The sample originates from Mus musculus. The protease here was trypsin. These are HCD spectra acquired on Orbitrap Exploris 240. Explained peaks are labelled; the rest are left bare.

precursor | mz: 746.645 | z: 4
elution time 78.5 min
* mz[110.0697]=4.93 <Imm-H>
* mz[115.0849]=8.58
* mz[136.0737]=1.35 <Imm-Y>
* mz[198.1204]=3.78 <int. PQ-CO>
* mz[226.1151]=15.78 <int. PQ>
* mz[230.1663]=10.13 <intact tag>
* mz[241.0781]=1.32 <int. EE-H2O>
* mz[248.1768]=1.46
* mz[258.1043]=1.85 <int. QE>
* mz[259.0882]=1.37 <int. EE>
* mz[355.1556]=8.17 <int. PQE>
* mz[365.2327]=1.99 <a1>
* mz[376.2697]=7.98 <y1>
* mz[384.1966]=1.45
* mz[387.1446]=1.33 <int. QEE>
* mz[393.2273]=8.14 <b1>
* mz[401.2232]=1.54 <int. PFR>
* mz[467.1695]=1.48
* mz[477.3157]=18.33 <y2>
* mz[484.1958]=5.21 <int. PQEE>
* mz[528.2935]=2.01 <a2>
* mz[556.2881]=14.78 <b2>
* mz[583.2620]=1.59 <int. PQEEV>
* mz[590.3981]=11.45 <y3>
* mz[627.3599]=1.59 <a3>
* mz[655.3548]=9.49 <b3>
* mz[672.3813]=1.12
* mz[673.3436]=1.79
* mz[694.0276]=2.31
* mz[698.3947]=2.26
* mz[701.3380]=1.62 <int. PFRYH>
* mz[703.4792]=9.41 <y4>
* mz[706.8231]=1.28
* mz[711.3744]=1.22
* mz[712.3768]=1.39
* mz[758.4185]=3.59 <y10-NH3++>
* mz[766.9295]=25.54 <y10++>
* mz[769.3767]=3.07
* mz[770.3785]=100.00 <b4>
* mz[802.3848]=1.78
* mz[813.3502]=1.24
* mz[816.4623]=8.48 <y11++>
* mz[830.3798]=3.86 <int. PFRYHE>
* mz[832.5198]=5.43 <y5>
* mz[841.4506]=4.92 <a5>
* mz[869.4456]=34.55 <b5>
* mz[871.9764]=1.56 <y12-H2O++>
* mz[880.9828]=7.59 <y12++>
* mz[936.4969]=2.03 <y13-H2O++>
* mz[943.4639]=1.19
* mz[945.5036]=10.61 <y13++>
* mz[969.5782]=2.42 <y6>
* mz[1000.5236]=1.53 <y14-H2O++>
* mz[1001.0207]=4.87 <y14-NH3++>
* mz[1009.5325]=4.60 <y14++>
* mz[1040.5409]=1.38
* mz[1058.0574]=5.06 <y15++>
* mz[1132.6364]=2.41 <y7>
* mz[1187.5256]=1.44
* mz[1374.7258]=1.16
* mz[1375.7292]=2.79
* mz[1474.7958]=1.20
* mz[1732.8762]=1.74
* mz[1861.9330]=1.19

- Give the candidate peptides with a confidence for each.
  1) [TMT6plex]-YYVDVPQEEVPFRYHELITK[TMT6plex] [confident]

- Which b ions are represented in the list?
  b1, b2, b3, b4 and b5.

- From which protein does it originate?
  Tubulin-specific chaperone cofactor E-like protein (Tbcel, Q8C5W3), residues 307 to 326.

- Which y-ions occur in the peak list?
  y1, y2, y3, y4, y5, y6, y7, y10, y11, y12, y13, y14 and y15.

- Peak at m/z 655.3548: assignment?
  m/z 655.3548 is labelled b3, which refers to the first 3 residues (YYV), charge 1+.